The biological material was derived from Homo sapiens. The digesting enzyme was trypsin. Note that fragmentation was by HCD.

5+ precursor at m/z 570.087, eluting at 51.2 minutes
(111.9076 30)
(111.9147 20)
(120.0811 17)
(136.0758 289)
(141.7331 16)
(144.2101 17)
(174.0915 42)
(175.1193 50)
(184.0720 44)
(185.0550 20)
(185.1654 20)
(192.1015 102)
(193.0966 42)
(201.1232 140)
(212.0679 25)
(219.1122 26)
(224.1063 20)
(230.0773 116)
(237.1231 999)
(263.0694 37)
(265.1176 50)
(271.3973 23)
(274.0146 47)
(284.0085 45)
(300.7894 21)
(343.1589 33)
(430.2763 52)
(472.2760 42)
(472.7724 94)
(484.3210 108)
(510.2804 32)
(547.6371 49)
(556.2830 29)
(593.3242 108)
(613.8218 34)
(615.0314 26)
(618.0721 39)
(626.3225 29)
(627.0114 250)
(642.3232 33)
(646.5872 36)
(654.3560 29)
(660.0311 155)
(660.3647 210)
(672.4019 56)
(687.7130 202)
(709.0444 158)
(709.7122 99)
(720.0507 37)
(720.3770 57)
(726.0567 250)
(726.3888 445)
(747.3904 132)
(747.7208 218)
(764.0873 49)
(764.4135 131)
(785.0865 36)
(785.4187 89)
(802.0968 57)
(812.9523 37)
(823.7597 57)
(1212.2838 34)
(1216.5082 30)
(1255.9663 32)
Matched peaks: 175.1193 -> y1 | 430.2763 -> y4 | 672.4019 -> y6 | 472.2760 -> y8^2 | 764.4135 -> y13^2 | 547.6371 -> y14^3 | 593.3242 -> y15^3 | 627.0114 -> y16^3 | 660.0311 -> y17^3 | 709.0444 -> y18^3 | 747.3904 -> y19^3 | 785.0865 -> y20^3 | 265.1176 -> b2 | 237.1231 -> a2 | 201.1232 -> int. VT | 230.0773 -> int. ND | 263.0694 -> int. DM[Oxidation] | 343.1589 -> int. NDI | 136.0758 -> immonium Y | 660.3647 -> y17^3 iso1 | 747.7208 -> y19^3 iso1 | 785.4187 -> y20^3 iso1
Best match: TYNDIDM[Oxidation]VTHLLAERDRDLELAAR
Reliability: 99%
Chemical formula: C120H196N36O42S
Calculated monoisotopic mass: 2845.4029 Da
Matched intensity: 58%
Bond coverage: 13 of 23
From protein: Trafficking kinesin-binding protein 2 (TRAK2, O60296)
Residues: 108-131
Species: Homo sapiens
Observed mass: 2845.399 Da